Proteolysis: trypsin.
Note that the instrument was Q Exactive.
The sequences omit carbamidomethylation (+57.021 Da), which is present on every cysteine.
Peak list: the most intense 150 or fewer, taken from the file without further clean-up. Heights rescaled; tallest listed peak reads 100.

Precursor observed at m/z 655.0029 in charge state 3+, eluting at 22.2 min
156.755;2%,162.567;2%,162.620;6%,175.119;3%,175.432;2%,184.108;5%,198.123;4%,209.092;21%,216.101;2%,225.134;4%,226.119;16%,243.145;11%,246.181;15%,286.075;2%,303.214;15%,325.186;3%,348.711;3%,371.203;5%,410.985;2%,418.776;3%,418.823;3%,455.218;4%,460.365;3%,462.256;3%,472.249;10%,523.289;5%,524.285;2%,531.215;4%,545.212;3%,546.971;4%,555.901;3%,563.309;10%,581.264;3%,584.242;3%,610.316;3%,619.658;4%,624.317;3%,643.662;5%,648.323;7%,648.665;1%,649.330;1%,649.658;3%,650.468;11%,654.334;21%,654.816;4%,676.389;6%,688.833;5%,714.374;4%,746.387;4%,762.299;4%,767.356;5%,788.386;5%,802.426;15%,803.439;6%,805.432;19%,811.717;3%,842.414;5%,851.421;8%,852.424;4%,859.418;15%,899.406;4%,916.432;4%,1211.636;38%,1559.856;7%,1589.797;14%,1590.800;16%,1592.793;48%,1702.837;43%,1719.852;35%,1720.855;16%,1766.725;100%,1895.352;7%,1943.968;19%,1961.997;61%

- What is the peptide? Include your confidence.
  NKQTLESDNKELTSEVK
Chance of being right: 99%
Not ruled out: nothing close

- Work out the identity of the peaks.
  y2: 246.181
y4: 462.256
y5: 563.309
y6: 676.389
y7: 805.432
y9++: 524.285
y13++: 746.387
y14: 1592.793
b2: 243.145
b3: 371.203
b4: 472.249
b6: 714.374
b8: 916.432
b15++: 859.418
y14-NH3++: 788.386
y15-H2O: 1702.837
b2-H2O: 225.134
b2-NH3: 226.119
b4-NH3: 455.218
b8-NH3: 899.406

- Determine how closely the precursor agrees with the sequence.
  The deviation from the calculated m/z of 655.0041 is -1.9 ppm.

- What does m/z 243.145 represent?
  Assignment for m/z 243.145: b2, i.e. the first 2 residues (NK), charge 1+.